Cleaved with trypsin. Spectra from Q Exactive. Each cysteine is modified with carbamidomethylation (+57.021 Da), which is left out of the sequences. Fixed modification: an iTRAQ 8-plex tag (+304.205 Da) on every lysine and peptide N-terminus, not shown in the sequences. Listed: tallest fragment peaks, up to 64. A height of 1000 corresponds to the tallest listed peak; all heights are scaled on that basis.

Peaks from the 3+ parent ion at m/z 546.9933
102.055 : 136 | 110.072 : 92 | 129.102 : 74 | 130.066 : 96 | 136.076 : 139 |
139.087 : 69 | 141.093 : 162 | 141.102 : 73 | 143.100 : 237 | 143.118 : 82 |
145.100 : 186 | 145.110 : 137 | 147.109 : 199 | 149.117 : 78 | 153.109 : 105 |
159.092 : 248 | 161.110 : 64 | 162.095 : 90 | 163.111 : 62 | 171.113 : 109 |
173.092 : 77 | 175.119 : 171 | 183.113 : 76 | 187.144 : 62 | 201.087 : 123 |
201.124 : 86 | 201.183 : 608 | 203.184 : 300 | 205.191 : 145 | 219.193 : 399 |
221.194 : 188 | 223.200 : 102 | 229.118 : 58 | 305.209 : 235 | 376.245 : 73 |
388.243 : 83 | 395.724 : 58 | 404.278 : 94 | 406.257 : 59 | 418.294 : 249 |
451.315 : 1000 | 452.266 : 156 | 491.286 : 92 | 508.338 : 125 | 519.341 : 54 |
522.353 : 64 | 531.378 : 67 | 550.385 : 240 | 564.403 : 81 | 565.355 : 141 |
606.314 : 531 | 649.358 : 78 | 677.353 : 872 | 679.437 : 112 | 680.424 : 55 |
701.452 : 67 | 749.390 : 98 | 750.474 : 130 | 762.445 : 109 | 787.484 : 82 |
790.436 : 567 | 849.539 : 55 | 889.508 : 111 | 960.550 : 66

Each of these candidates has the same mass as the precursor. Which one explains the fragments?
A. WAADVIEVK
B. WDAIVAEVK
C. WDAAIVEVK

Option B.

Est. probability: 99%
Fragment ions: immonium E at 102.06 | immonium W at 159.09 | intact tag at 305.21 | y1 at 451.32 | b1 at 491.29 | y2 at 550.39 | b2 at 606.31 | a3 at 649.36 | b3 at 677.35 | y3 at 679.44 | y4 at 750.47 | a4 at 762.45 | b4 at 790.44 | y5 at 849.54 | b5 at 889.51 | b6 at 960.55